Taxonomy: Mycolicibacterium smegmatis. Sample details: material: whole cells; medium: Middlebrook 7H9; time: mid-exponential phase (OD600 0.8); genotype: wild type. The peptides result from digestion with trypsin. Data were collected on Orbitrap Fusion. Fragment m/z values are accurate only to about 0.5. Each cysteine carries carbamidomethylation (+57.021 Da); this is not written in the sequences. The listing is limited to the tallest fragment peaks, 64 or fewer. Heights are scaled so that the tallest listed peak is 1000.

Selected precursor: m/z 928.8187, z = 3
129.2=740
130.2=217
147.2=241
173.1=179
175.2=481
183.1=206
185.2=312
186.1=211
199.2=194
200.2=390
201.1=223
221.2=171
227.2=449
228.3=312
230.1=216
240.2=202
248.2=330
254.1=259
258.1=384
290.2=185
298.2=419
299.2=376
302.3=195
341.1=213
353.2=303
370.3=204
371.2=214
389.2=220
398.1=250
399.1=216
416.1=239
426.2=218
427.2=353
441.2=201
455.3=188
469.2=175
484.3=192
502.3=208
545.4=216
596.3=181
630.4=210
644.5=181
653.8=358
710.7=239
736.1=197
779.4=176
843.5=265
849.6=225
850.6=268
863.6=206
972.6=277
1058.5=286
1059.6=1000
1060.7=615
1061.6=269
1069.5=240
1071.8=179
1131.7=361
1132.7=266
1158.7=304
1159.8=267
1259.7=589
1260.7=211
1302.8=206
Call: KEILGQYGLHDTDTGSPEAQVALLTK
Confidence in the match: 90%
Modifications: none; Calculated mass: 2783.4341 Da; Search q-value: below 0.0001; Source protein: Small ribosomal subunit protein uS15 (rpsO, A0QVQ3); Protein positions: 9-34; Precursor neutral mass: 2783.434 Da
Identified fragments:
  129.2 y1-H2O
  147.2 y1
  230.1 a2 or y2-H2O
  240.2 b2-H2O
  248.2 y2
  258.1 b2
  353.2 b3-H2O
  371.2 b3
  484.3 b4
  545.4 y5
  644.5 y6
  736.1 b13++
  843.5 y8
  849.6 b16-H2O++
  972.6 y9
  1058.5 y20++
  1069.5 y10